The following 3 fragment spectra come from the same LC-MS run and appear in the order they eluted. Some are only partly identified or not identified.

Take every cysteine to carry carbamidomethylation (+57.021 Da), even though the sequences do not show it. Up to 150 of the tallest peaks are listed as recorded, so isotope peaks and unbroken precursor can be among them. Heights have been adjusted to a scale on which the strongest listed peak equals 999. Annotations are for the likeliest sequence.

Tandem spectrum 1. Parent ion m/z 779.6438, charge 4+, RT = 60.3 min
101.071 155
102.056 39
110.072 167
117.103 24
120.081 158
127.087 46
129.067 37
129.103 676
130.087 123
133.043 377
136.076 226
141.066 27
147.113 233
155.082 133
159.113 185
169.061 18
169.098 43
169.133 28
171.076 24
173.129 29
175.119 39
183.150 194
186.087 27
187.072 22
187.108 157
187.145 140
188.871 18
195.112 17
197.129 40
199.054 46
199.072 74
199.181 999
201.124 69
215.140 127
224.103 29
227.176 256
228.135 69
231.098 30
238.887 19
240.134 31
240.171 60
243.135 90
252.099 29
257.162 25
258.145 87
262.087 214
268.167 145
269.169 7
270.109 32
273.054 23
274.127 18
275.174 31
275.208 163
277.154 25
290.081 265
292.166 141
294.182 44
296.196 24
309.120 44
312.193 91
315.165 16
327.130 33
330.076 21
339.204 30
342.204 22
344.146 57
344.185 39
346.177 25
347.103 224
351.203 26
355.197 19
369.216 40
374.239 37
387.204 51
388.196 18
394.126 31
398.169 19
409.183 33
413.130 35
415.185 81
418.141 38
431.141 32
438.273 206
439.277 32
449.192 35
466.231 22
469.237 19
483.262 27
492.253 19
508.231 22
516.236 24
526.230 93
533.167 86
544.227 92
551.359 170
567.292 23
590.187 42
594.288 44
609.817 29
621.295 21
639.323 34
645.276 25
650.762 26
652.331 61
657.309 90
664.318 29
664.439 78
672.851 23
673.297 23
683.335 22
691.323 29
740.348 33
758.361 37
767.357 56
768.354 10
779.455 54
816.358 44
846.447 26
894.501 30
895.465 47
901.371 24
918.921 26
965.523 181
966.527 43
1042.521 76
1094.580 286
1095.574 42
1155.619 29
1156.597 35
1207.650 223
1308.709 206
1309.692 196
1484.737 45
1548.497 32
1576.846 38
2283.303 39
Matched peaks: 101.071 Q immonium, 102.056 E immonium, 110.072 H immonium, 120.081 F immonium, 129.103 y(1)-H2O, 130.087 y(1)-NH3, 136.076 Y immonium, 147.113 y(1), 159.113 a(2), 169.098 b(2)-H2O, 187.108 b(2), 257.162 y(2)-H2O, 258.145 y(2)-NH3, 268.167 b(3)-H2O, 269.169 b(3)-H2O 13C, 275.174 y(2), 374.239 y(3), 652.331 y(5), 767.357 y(6), 768.354 y(6) 13C, 816.358 b(9)-NH3, 1042.521 y(8)
Sequences that fit:
1. VSVQGTGM[+15.9949]GLPSHSIYVTELFKDYDVQK picked at isotope +1 0.80
2. VSVQGTGMGLPSH[+15.9949]SIYVTELFKDYDVQK picked at isotope +1 0.05
Positional isomers that this scan does not fully resolve.

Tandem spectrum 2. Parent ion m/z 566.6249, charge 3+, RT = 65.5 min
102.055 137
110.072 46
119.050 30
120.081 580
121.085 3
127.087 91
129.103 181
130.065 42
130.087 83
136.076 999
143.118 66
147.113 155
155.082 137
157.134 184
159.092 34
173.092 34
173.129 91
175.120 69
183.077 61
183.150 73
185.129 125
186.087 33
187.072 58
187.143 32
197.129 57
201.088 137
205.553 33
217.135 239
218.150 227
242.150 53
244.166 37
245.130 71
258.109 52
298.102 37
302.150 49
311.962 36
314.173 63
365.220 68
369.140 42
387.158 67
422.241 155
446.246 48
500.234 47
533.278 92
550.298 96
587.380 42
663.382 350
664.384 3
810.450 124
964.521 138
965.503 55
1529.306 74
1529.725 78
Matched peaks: 102.055 E immonium, 120.081 F immonium, 121.085 F immonium 13C, 127.087 int GP-CO, 129.103 y(1)-H2O, 130.087 y(1)-NH3, 136.076 Y immonium, 147.113 y(1), 155.082 int GP, 157.134 a(2), 173.092 int AE-CO, 183.077 int AE-H2O, 185.129 b(2), 186.087 int QG, 187.072 int AD, 201.088 int AE, 217.135 int PF-CO, 218.150 y(2), 242.150 int LQ, 245.130 int PF, 258.109 int ADA, 302.150 int GPF, 314.173 b(3), 365.220 y(3), 422.241 y(4), 500.234 b(5), 533.278 y(5)-NH3, 550.298 y(5), 663.382 y(6), 664.384 y(6) 13C, 810.450 y(7), 964.521 y(9)
Sequences that fit:
1. LAEADAYGPFLQGFAK 0.99
Explained intensity: 82%
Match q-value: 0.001

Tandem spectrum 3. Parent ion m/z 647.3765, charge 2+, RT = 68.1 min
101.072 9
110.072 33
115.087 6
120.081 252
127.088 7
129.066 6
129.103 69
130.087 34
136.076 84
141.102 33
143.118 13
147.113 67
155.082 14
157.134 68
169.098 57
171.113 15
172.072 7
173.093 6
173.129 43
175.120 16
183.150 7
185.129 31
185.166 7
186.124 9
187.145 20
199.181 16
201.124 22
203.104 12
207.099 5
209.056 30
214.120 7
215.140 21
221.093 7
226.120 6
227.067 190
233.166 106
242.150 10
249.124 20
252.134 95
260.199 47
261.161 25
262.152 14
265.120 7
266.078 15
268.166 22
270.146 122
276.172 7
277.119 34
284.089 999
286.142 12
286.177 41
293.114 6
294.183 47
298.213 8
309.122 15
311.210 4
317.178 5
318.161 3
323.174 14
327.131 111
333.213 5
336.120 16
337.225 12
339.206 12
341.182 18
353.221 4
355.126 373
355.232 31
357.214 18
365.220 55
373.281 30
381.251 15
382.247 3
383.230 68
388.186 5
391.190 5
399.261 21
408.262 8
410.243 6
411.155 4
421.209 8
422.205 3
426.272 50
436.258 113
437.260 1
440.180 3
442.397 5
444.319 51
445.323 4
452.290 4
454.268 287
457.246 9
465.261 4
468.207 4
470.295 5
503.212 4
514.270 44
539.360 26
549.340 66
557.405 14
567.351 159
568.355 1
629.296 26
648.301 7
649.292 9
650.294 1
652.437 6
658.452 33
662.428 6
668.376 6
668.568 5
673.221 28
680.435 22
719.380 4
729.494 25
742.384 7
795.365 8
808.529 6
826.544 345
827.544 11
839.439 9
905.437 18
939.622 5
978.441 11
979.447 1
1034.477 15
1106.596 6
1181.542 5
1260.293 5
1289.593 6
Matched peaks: 101.072 int GA-CO, 129.066 int GA, 129.103 y(1)-H2O, 130.087 y(1)-NH3, 141.102 int PA-CO, 147.113 y(1), 155.082 int AT-H2O, 157.134 int AI-CO, 169.098 int PA, 173.093 int AT, 185.129 int AI, 187.145 int TI-CO, 209.056 b(2)-H2O, 215.140 int TI, 227.067 b(2), 242.150 int GAI, 252.134 int PAT-H2O, 260.199 y(2), 266.078 b(3)-H2O, 268.166 int ATI-H2O, 270.146 int PAT, 284.089 b(3), 286.177 int ATI, 298.213 int IAI, 327.131 a(4), 339.206 int GAIP, 353.221 int AIPA, 355.126 b(4), 357.214 int ATIA, 373.281 y(3), 383.230 int IPAT, 399.261 int TIAI, 444.319 y(4), 445.323 y(4) 13C, 454.268 int PATIA, 468.207 b(5), 557.405 y(5), 567.351 int PATIAI, 568.355 int PATIAI 13C, 658.452 y(6), 729.494 y(7), 808.529 y(8)-H2O, 826.544 y(8), 827.544 y(8) 13C, 939.622 y(9)
Sequences that fit:
1. EN[-17.0265]GAIPATIAIIK 0.75
2. anything else 0.25

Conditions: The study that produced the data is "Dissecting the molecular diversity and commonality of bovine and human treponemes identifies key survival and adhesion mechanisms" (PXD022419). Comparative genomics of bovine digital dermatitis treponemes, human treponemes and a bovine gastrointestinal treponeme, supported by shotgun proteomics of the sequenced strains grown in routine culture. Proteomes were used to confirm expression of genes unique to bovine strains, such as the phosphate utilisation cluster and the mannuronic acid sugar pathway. Recorded for this sample: material: cell pellet. The proteins were cleaved with trypsin. MS used: Q Exactive.